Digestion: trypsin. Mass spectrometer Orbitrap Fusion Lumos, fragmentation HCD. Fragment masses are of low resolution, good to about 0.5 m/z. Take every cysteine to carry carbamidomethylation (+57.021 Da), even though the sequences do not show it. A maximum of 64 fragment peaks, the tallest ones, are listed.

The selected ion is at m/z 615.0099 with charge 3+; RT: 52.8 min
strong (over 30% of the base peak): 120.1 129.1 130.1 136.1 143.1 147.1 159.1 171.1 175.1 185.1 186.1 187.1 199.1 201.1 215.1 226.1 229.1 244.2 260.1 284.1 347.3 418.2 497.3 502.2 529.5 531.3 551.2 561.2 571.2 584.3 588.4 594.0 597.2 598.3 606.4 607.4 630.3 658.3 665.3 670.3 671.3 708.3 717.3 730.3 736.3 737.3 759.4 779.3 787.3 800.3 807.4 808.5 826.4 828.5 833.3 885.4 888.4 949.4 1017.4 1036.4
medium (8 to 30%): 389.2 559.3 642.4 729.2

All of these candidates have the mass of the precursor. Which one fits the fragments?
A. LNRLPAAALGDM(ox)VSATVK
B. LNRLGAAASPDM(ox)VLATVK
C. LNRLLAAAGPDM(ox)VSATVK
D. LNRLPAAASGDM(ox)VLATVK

Candidate D: LNRLPAAASGDM(ox)VLATVK. Count the b and y ions that match: 12 for A, 10 for B, 7 for C and 16 for D.

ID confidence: very strong
Explained peaks:
147.1: y1
347.3: y3
389.2: y7^2+
418.2: y4
497.3: b4
531.3: y5
630.3: y6
665.3: b6
730.3: y15^2+
736.3: b7
807.4: b8
808.5: y16^2+
949.4: y9
1036.4: y10